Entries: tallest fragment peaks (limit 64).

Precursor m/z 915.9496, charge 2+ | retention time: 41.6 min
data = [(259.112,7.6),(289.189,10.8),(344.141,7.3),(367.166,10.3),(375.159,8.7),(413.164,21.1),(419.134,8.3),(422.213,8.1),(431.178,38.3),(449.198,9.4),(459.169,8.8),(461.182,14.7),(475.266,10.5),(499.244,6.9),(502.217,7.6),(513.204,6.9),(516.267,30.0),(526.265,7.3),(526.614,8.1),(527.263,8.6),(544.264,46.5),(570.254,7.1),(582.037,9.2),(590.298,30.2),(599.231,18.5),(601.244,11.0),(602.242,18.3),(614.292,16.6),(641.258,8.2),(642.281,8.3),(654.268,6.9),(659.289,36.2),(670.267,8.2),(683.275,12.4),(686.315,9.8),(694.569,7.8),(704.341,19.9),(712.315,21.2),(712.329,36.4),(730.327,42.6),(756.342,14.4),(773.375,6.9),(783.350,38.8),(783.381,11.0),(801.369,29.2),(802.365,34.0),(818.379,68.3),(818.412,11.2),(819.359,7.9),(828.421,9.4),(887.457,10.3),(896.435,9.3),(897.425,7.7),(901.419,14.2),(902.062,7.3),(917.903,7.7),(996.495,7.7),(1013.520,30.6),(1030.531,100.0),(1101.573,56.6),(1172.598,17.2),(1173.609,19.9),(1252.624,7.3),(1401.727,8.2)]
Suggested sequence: SIDDLDAAIVNNDWAAK
ID confidence: 99%
Elemental formula: C79H123N21O29
Theoretical neutral mass: 1829.8796 Da
Mass error: +2.8 ppm
Share of listed intensity explained: 60%
Bond coverage: 10 of 16
Source protein: Lipoprotein (BruAb2_0273, Q579H7)
Location: 198-214
Fragment ions: y3 at 289.189 | b4-H2O at 413.164 | b4 at 431.178 | y4 at 475.266 | a5 at 516.267 | b5 at 544.264 | y5 at 590.298 | b6 at 659.289 | y6-H2O at 686.315 | y6 at 704.341 | b7-H2O at 712.315 | b7 at 730.327 | a8 at 773.375 | b8-H2O at 783.350 | b8 at 801.369 | y7 at 818.379 | b9-H2O at 896.435 | b10 at 1013.520 | y9 at 1030.531 | y10 at 1101.573 | y11 at 1172.598 | y11 isotope at 1173.609

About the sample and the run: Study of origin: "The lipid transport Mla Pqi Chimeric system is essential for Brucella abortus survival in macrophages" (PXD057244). Organism of origin: Brucella abortus. Digestion protease: trypsin. Instrument for these spectra: timsTOF Pro.